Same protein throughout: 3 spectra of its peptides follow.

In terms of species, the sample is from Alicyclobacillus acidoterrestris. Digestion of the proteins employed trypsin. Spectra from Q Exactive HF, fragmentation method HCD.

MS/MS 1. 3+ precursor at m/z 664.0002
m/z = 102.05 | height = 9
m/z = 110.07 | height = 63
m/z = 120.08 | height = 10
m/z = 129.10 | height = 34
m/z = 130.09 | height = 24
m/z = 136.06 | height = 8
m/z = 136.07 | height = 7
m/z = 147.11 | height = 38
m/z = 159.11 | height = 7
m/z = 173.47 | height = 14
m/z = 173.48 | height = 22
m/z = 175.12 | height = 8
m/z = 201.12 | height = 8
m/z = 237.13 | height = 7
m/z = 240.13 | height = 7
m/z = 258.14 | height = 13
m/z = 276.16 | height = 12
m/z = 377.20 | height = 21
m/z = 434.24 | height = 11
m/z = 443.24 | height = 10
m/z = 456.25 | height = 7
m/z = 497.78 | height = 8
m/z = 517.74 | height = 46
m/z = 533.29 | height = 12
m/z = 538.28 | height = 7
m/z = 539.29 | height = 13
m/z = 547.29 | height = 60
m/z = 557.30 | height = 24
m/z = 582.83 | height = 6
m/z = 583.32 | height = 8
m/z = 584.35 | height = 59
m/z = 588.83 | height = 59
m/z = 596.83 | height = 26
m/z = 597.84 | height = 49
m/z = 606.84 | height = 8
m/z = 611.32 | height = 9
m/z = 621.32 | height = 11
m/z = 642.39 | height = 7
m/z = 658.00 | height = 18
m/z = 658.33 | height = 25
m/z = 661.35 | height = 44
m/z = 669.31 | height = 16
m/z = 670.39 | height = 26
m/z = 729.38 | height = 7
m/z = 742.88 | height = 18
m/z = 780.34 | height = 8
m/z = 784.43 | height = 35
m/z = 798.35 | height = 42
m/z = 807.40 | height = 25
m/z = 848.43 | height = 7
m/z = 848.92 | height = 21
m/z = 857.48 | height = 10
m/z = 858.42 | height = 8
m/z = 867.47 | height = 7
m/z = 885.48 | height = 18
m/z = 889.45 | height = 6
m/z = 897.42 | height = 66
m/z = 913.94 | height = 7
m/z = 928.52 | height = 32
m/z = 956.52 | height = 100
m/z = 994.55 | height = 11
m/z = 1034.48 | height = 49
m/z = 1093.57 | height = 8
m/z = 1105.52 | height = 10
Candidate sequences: {"ERGITINTAHVEYETEK": "99%"}
Explained peaks: 102.05 a1+ | 110.07 Imm-H | 129.10 y1-H2O+ | 130.09 y1-NH3+ | 136.07 Imm-Y | 147.11 y1+ | 237.13 HV internal | 258.14 y2-H2O+ | 276.16 y2+ | 377.20 y3+ | 434.24 b8-H2O++ | 443.24 b8++ | 456.25 b4+ | 517.74 y8++ | 538.28 b10-H2O++ | 539.29 b5-H2O+ | 547.29 b10++ | 557.30 b5+ | 596.83 b11++ | 642.39 a6+ | 658.00 precursor-H2O+++ | 658.33 precursor-H2O+++ isotope | 661.35 b12++ | 669.31 y5+ | 670.39 b6+ | 742.88 b13++ | 780.34 y6-H2O+ | 784.43 b7+ | 798.35 y6+ | 807.40 b14++ | 848.92 b15-H2O++ | 857.48 a8+ | 867.47 b8-H2O+ | 885.48 b8+ | 897.42 y7+ | 913.94 b16-NH3++ | 928.52 a9+ | 956.52 b9+ | 1034.48 y8+ | 1093.57 b10+ | 1105.52 y9+

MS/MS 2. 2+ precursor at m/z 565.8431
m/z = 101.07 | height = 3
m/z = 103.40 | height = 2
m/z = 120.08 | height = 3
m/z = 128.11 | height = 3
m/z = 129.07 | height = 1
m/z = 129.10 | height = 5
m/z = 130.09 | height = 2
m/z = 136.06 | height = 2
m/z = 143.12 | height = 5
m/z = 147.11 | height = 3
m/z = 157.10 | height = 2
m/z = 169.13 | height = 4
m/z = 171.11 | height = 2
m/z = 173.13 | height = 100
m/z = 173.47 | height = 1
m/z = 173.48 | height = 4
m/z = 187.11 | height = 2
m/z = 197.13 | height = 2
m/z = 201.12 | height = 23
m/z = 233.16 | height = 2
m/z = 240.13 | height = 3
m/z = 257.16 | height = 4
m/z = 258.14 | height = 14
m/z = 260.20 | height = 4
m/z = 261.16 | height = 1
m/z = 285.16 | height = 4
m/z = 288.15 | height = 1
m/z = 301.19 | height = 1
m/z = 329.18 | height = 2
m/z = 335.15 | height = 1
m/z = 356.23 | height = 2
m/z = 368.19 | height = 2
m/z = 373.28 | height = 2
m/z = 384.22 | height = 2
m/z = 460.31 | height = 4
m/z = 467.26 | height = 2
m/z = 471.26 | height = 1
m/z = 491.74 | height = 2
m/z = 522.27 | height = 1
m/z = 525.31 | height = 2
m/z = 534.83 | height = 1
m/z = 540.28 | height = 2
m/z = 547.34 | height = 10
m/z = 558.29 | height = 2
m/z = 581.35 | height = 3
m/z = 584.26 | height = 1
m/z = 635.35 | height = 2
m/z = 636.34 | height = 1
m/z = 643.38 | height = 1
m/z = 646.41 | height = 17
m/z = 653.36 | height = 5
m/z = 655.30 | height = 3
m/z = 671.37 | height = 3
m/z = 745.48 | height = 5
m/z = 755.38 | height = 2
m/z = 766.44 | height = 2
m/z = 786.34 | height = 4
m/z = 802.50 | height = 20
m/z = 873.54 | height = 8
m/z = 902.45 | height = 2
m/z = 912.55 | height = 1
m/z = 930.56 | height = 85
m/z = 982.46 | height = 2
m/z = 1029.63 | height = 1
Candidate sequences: {"TVGAGVVSSIIK": "99%"}
Explained peaks: 101.07 GA-CO internal | 129.07 GA internal | 129.10 y1-H2O+ | 130.09 y1-NH3+ | 147.11 y1+ | 157.10 VG internal | 173.13 a2+ | 187.11 VS internal | 201.12 b2+ | 240.13 b3-H2O+ | 258.14 b3+ | 260.20 y2+ | 285.16 VGAG internal | 288.15 SSI internal | 301.19 a4+ | 329.18 b4+ | 368.19 b5-H2O+ | 373.28 y3+ | 460.31 y4+ | 467.26 b6-H2O+ | 547.34 y5+ | 643.38 a8+ | 646.41 y6+ | 653.36 b8-H2O+ | 671.37 b8+ | 745.48 y7+ | 802.50 y8+ | 873.54 y9+ | 912.55 y10-H2O+ | 930.56 y10+ | 1029.63 y11+

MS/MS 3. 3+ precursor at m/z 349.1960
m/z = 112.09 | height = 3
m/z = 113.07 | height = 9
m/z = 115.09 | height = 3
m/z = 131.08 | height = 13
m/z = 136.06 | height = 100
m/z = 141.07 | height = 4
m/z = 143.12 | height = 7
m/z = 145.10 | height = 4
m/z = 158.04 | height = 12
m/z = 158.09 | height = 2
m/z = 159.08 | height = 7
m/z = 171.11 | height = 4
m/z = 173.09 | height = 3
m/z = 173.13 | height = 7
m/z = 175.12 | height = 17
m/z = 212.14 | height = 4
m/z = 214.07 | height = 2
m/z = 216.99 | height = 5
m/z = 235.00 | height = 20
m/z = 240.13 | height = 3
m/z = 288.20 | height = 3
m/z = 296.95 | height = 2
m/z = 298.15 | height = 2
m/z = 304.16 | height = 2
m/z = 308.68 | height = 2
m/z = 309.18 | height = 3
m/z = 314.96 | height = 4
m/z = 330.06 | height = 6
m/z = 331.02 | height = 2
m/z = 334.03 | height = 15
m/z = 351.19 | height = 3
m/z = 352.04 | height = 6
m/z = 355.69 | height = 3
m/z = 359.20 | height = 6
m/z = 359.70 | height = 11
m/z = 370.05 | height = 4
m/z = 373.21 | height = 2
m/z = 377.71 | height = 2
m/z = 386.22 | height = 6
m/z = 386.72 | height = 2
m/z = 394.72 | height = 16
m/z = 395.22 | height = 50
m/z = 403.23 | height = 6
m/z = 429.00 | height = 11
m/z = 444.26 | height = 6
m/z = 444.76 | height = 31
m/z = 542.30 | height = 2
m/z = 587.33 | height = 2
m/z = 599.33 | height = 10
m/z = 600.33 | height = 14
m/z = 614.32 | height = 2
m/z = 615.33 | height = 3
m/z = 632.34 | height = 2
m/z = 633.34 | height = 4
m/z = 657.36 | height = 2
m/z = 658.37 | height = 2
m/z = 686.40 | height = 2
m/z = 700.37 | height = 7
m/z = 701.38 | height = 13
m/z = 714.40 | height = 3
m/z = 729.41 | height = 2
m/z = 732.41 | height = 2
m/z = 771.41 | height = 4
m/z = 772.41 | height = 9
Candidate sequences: {"GTVATGRVER": "99%"}
Explained peaks: 112.09 Imm-R-NH3 | 131.08 a2+ | 141.07 b2-H2O+ | 158.09 y1-NH3+ | 159.08 b2+ | 175.12 y1+ | 240.13 b3-H2O+ | 304.16 y2+ | 308.68 y5++ | 359.20 y6++ | 373.21 TVAT internal | 394.72 y7++ | 403.23 y3+ | 444.26 y8++ | 542.30 y4-NH3+ | 599.33 y5-NH3+ | 700.37 y6-NH3+ | 771.41 y7-NH3+

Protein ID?
Elongation factor Tu (tuf, T0D867).

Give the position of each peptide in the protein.
ERGITINTAHVEYETEK (58-74), GTVATGRVER (225-234), TVGAGVVSSIIK (384-395).

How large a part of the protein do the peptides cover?
39 of 395 residues (10%).